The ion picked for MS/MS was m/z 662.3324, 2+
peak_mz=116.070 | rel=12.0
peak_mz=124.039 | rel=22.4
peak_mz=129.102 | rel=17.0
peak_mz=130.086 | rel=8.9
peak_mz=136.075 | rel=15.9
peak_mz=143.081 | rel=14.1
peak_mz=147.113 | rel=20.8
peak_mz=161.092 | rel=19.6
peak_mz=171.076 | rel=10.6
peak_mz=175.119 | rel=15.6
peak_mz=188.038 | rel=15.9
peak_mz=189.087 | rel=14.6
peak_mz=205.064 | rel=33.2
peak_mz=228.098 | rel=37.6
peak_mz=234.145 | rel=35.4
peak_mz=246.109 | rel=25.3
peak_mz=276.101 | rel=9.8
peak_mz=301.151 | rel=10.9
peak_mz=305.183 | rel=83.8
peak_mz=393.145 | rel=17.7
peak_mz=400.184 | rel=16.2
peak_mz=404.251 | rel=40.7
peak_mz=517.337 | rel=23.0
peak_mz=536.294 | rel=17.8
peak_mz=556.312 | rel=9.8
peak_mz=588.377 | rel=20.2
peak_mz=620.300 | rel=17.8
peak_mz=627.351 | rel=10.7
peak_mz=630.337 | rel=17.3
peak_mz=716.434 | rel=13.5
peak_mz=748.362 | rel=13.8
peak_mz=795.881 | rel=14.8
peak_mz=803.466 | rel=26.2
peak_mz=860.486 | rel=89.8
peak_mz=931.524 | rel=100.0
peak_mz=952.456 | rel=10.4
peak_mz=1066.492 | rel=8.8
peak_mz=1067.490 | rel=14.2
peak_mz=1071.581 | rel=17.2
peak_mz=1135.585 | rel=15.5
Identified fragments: 931.524 = y10+; 860.486 = y9+; 305.183 = y3+; 404.251 = y4+; 228.098 = b3-H2O+; 234.145 = y2+; 205.064 = int. GM[Oxidation]; 803.466 = y8+; 246.109 = b3+; 517.337 = y5+; 147.113 = y1+; 588.377 = y6+; 161.092 = a2+; 393.145 = b4+; 630.337 = precursor-CH4SO++; 1071.581 = y12-CH4SO+; 129.102 = y1-H2O+; 400.184 = b5-CH4SO+; 1135.585 = y12+; 189.087 = b2+; 716.434 = y7+; 171.076 = b2-H2O+; 276.101 = int. GM[Oxidation]A; 130.086 = y1-NH3+
Ranking:
1) STGM[Oxidation]AGSQALVASK 0.99
Modified residues: oxidation on M4 | Calculated monoisotopic mass: 1322.6500 Da | Intensity explained: 76% | Bond coverage: 12 of 13 | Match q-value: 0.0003 | Observed mass: 1322.650 Da

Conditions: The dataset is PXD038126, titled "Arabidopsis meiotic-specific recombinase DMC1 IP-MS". Species: Arabidopsis thaliana. Experimental condition: treatment: anti-FLAG immunoprecipitation. The enzyme used for digestion was trypsin. Setup: Orbitrap Fusion Lumos, HCD.